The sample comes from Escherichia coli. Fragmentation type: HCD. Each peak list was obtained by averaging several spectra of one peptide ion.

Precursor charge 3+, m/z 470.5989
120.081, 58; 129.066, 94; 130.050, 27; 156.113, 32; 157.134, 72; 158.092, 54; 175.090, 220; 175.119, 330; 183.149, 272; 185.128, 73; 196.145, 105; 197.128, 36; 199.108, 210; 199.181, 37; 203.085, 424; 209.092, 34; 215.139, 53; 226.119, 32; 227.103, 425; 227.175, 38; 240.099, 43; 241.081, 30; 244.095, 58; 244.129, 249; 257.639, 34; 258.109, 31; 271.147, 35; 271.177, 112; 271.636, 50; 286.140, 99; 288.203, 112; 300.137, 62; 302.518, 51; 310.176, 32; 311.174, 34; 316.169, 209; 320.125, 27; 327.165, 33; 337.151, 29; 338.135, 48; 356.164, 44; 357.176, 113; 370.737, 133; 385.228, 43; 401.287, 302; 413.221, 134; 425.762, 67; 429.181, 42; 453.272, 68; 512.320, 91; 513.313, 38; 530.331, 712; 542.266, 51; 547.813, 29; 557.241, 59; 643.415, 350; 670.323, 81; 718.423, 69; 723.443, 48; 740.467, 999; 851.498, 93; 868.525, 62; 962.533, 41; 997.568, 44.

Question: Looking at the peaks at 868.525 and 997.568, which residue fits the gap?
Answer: Taking the difference yields 129.043, in agreement with glutamate (E), residue mass 129.043.

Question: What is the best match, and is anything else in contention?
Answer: MAIPEQPLEILR (0.99)

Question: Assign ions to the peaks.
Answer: y1 at 175.119; y2 at 288.203; y3 at 401.287; y4 at 530.331; y5 at 643.415; y6 at 740.467; y6^2+ at 370.737; y7 at 868.525; y8 at 997.568; y9^2+ at 547.813; b2 at 203.085; b3 at 316.169; b4 at 413.221; b5 at 542.266; b6 at 670.323; y1-NH3 at 158.092; y2-NH3 at 271.177; y4-H2O at 512.320; y6-NH3 at 723.443; y7-NH3 at 851.498; y7-H2O^2+ at 425.762; a2 at 175.090; a4 at 385.228; int(AI-CO) at 157.134; int(AI) at 185.128; int(PE-CO) at 199.108; int(IL-CO) at 199.181; int(PE-H2O) at 209.092; int(QP) at 226.119; int(PE) at 227.103; int(IL) at 227.175; int(EQ-H2O) at 240.099; int(EQ) at 258.109; int(PLEI) at 453.272

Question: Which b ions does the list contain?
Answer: b2, b3, b4, b5 and b6.

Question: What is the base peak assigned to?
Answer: The peak at m/z 740.467 belongs to y6, i.e. the last 6 residues (PLEILR), charge 1+.

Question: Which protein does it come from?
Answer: Hydrogenase-1 large chain (hyaB, P0ACD8), residues 557 to 568.

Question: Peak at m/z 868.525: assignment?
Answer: That peak, m/z 868.525, is y7: the last 7 residues (QPLEILR), charge 1+.